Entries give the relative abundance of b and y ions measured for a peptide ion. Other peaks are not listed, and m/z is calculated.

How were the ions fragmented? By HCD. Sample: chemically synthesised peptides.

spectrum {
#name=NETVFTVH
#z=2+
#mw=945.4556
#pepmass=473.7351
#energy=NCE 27
m/z;Height;ion
156.077;67.1;y1
244.093;66.2;b2
252.134;1.7;y4^2
255.145;23.9;y2
301.668;4.0;y5^2
345.140;14.7;b3
352.192;1.1;y6^2
356.193;34.7;y3
416.714;0.8;y7^2
444.209;1.4;b4
503.261;96.1;y4
602.330;52.2;y5
703.377;100.0;y6
832.420;6.6;y7
}

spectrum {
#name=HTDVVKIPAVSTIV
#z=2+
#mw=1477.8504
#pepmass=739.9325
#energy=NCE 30
m/z;Height;ion
118.086;8.6;y1
231.170;28.3;y2
239.114;41.8;b2
419.250;12.5;y4
453.209;19.1;b4
481.277;15.1;b9^2
530.811;62.0;b10^2
552.278;40.8;b5
624.851;100.0;b12^2
680.373;19.4;b6
681.393;58.5;b13^2
686.408;43.0;y7
793.457;61.4;b7
1060.615;21.4;b10
}

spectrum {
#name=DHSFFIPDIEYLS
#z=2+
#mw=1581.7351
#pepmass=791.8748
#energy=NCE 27
m/z;Height;ion
106.050;0.9;y1
110.071;0.4;immonium H
219.134;25.9;y2
253.093;5.4;b2
340.125;3.7;b3
382.197;5.0;y3
480.217;2.1;b8^2
487.194;5.6;b4
511.240;2.4;y4
536.759;16.1;b9^2
601.280;30.2;b10^2
624.324;1.0;y5
634.262;25.3;b5
682.812;11.9;b11^2
739.351;2.4;y6
739.354;2.4;b12^2
747.346;100.0;b6
836.404;26.0;y7
844.399;2.2;b7
949.488;2.1;y8
959.426;16.8;b8
1072.510;12.3;b9
1201.552;62.9;b10
1364.616;23.0;b11
}

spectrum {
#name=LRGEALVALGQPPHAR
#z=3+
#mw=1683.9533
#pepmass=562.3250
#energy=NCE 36
m/z;Height;ion
175.119;15.3;y1
192.111;1.5;y3^2
240.638;7.7;y4^2
246.156;6.3;y2
289.164;32.8;y5^2
370.227;2.7;b7^2
383.215;3.2;y3
405.745;3.0;b8^2
456.257;2.9;b4
480.268;28.2;y4
527.294;11.4;b5
577.320;100.0;y5
640.378;55.4;b6
705.379;6.7;y6
739.446;45.7;b7
762.401;55.9;y7
810.483;69.3;b8
875.485;17.1;y8
923.567;4.3;b9
946.522;12.1;y9
980.589;13.8;b10
1108.647;9.2;b11
}

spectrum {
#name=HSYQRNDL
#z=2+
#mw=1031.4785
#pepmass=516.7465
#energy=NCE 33
m/z;Height;ion
132.102;0.9;y1
225.098;30.5;b2
247.129;1.3;y2
336.664;1.3;b5^2
388.162;2.7;b3
393.686;2.8;b6^2
451.199;31.7;b7^2
516.220;2.1;b4
645.331;9.9;y5
672.321;0.8;b5
808.395;45.6;y6
895.427;100.0;y7
901.391;0.6;b7
}

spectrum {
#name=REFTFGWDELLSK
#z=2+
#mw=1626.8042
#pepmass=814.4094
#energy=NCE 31
m/z;Height;ion
147.113;30.7;y1
234.145;100.0;y2
286.151;4.2;b2
347.229;39.0;y3
369.682;0.9;b6^2
433.219;4.2;b3
460.313;16.6;y4
462.722;8.2;b7^2
520.235;12.2;b8^2
534.267;8.5;b4
584.757;23.4;b9^2
589.356;17.0;y5
641.299;6.8;b10^2
681.336;15.1;b5
697.841;2.2;b11^2
704.383;5.9;y6
738.357;15.0;b6
741.357;2.2;b12^2
890.462;2.0;y7
924.436;16.5;b7
947.483;3.0;y8
1039.463;39.8;b8
1094.552;2.2;y9
1168.506;64.5;b9
1195.599;1.5;y10
1281.590;48.7;b10
1342.668;1.1;y11
1394.674;34.6;b11
1471.710;1.4;y12
1481.706;8.0;b12
}

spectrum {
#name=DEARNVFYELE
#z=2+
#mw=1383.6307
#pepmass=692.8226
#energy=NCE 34
m/z;Height;ion
148.060;77.1;y1
245.077;7.4;b2
261.145;94.0;y2
293.633;0.5;b5^2
316.114;0.8;b3
343.167;9.1;b6^2
390.187;3.8;y3
416.701;9.1;b7^2
472.215;5.9;b4
498.233;5.1;b8^2
553.250;3.6;y4
562.754;2.5;b9^2
586.258;9.7;b5
685.326;34.0;b6
832.395;73.1;b7
995.458;40.5;b8
1069.531;0.5;y8
1124.501;100.0;b9
1140.568;1.8;y9
1237.585;6.3;b10
}